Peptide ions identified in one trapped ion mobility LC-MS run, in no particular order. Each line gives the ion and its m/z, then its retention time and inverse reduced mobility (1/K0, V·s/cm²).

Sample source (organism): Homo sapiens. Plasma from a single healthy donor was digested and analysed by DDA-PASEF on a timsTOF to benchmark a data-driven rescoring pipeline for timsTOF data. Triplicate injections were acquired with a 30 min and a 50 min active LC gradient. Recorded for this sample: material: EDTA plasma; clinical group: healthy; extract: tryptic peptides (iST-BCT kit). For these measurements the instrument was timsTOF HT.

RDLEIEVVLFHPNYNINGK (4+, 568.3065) RT 50.5 min; 1/K0 = 0.900
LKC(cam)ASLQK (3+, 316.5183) RT 8.0 min; 1/K0 = 0.688
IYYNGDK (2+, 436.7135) RT 10.8 min; 1/K0 = 0.795
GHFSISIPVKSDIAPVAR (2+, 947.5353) RT 47.5 min; 1/K0 = 1.212
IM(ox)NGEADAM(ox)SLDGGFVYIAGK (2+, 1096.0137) RT 48.3 min; 1/K0 = 1.225
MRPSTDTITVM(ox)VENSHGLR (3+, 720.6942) RT 36.5 min; 1/K0 = 0.961
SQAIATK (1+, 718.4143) RT 5.8 min; 1/K0 = 1.099
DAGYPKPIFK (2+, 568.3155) RT 33.5 min; 1/K0 = 0.923
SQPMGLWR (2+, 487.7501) RT 39.1 min; 1/K0 = 0.806
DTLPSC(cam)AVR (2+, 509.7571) RT 22.2 min; 1/K0 = 0.824
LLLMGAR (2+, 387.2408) RT 40.1 min; 1/K0 = 0.747
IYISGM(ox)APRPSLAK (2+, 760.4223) RT 34.6 min; 1/K0 = 1.081
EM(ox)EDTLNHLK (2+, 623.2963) RT 16.5 min; 1/K0 = 0.933
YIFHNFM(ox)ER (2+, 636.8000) RT 33.8 min; 1/K0 = 0.945
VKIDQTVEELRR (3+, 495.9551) RT 30.8 min; 1/K0 = 0.781
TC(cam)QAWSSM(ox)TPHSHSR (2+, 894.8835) RT 9.5 min; 1/K0 = 1.135
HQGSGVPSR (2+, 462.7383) RT 5.3 min; 1/K0 = 0.798
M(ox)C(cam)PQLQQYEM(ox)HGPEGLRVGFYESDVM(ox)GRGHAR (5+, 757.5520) RT 44.7 min; 1/K0 = 0.978
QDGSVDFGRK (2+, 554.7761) RT 11.8 min; 1/K0 = 0.863
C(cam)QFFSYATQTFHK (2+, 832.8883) RT 46.7 min; 1/K0 = 1.109
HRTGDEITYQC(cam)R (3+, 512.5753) RT 10.1 min; 1/K0 = 0.815
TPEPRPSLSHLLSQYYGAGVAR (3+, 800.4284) RT 48.3 min; 1/K0 = 0.975
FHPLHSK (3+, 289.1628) RT 6.2 min; 1/K0 = 0.672
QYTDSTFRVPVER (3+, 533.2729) RT 38.2 min; 1/K0 = 0.839
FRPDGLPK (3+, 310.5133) RT 21.8 min; 1/K0 = 0.699
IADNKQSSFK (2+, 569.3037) RT 7.3 min; 1/K0 = 0.916
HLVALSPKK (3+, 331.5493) RT 12.3 min; 1/K0 = 0.704
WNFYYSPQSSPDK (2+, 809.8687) RT 47.0 min; 1/K0 = 1.045
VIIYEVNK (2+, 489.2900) RT 36.5 min; 1/K0 = 0.838
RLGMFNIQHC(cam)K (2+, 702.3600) RT 29.2 min; 1/K0 = 0.999
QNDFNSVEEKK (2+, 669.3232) RT 11.7 min; 1/K0 = 0.951
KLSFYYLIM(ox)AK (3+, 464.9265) RT 49.5 min; 1/K0 = 0.769
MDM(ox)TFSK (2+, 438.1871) RT 13.0 min; 1/K0 = 0.784
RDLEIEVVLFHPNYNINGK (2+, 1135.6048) RT 50.5 min; 1/K0 = 1.236